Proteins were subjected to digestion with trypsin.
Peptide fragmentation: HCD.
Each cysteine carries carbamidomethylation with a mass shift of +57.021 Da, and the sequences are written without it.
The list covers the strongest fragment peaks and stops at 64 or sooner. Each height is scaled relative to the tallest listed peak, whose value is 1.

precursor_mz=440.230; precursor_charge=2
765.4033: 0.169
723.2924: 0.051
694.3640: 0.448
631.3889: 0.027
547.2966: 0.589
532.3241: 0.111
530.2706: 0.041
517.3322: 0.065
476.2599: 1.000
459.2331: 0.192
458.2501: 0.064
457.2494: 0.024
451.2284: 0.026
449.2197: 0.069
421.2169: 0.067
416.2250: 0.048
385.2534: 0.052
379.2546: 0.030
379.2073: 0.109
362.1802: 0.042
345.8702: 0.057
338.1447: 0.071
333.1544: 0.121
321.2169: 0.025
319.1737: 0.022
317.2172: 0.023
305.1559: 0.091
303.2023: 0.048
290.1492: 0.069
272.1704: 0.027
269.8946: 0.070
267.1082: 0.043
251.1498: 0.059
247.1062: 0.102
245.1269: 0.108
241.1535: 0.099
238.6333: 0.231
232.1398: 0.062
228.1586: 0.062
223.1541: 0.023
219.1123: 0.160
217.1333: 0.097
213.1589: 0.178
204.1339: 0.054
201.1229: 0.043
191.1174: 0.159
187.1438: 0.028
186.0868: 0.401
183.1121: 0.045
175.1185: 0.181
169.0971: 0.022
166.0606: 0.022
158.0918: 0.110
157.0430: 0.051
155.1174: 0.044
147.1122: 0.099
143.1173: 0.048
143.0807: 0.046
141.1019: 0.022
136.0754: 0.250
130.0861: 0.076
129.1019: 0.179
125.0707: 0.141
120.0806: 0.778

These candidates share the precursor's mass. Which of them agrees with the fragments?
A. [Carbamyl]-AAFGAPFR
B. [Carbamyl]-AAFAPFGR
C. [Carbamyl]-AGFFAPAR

Option: B; peptide: [Carbamyl]-AAFAPFGR. In terms of matched b and y ions, the counts are 6 for A, 10 for B and 2 for C.

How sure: probable, 90%
Peaks accounted for: 476.2599 = y4 | 120.0806 = F immonium | 547.2966 = y5 | 694.3640 = y6 | 186.0868 = b2 | 238.6333 = y4^2+ | 459.2331 = y4-NH3 | 175.1185 = y1 | 765.4033 = y7 | 219.1123 = internal-AF | 191.1174 = internal-AF-CO | 333.1544 = b3 | 158.0918 = a2 | 379.2073 = y3 | 245.1269 = internal-PF | 217.1333 = internal-PF-CO | 305.1559 = a3 | 290.1492 = internal-AFA | 458.2501 = y4-H2O | 232.1398 = y2 | 362.1802 = y3-NH3 | 530.2706 = y5-NH3 | 141.1019 = internal-AP-CO | 169.0971 = internal-AP